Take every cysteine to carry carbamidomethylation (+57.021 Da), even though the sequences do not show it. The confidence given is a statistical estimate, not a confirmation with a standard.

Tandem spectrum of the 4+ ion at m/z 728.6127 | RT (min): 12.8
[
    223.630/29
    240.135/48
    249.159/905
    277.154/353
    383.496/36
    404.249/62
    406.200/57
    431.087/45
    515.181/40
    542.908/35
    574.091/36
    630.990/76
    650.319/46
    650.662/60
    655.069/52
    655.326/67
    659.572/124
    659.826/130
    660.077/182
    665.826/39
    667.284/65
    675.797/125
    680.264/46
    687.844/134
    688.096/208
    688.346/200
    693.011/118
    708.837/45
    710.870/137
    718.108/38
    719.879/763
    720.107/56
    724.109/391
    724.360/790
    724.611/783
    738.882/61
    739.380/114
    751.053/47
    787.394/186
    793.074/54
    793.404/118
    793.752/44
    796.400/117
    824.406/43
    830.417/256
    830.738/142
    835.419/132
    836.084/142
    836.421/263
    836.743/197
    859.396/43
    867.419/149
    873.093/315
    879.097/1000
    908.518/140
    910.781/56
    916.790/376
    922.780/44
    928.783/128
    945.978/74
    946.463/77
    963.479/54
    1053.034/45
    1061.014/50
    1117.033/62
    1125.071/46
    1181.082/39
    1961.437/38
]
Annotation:
249.159 → a2
277.154 → b2
404.249 → y3
406.200 → b3
630.990 → y16+++
650.319 → b16+++
659.572 → y22++++
659.826 → y22++++ iso1
660.077 → y22++++ iso2
665.826 → y11-H2O++
687.844 → y23++++
688.096 → y23++++ iso1
688.346 → y23++++ iso2
693.011 → b17+++
724.109 → precursor-H2O++++
724.360 → precursor-NH3++++
724.611 → precursor-NH3++++ iso1
738.882 → y12++
787.394 → y13-H2O++
793.074 → y20+++
793.404 → y20+++ iso1
796.400 → y13++
835.419 → y7
836.084 → y21+++
836.421 → y21+++ iso1
836.743 → b21+++
879.097 → y22+++
916.790 → y23+++
945.978 → y16++
946.463 → y8-NH3
963.479 → y8
1061.014 → y18++
1125.071 → y19++
Possible identities:
1. YLEEQKTENGKDKEQKQTNTDKEK [very high]
Elemental formula: C121H199N35O48
Error: +0.4 ppm
Cleavages seen: 12 of 23
Species: Homo sapiens
Residues whose order the peaks leave open: T7-E8, N9-K11, K13-K16, T18-D21, K22-K24

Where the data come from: Organism: Homo sapiens. Sample conditions: strain: HEK293T; material: cells. Digested with trypsin. The fragments were produced by HCD.